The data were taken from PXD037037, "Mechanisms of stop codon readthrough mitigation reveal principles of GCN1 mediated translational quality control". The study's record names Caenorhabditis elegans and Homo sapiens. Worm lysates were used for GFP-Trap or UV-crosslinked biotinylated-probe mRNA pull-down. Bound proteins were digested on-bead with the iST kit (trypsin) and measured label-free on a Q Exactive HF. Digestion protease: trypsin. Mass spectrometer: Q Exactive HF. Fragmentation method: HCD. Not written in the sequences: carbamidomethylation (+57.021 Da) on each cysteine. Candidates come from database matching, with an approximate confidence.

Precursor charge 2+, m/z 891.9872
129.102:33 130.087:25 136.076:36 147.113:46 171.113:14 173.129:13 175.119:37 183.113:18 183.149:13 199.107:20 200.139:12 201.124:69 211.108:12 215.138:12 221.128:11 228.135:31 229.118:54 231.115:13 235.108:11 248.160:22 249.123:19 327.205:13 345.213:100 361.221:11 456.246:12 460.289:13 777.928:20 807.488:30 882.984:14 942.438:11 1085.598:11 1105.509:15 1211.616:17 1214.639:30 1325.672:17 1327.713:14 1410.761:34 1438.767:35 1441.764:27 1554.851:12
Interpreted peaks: y1+ at 147.11; y2+ at 248.16; y3+ at 345.21; y9+ at 1085.60; y10+ at 1214.64; y11+ at 1327.71; y12+ at 1441.76; y13+ at 1554.85; y13++ at 777.93; b2+ at 229.12; b4+ at 456.25; b10+ at 1211.62; b11+ at 1325.67; b12+ at 1438.77; y1-H2O+ at 129.10; y1-NH3+ at 130.09; y3-H2O+ at 327.21; b2-H2O+ at 211.11; a2+ at 201.12; a12+ at 1410.76; precursor-H2O++ at 882.98; PT-CO internal at 171.11; PT internal at 199.11; LN-CO internal at 200.14; LN internal at 228.14
Best candidate: EVLNLEEIRDNLPTK - 99%
PTMs: none
Precursor mass error: +4.2 ppm
Bonds covered: 10 of 14
Organism: Caenorhabditis elegans
Observed mass: 1781.960 Da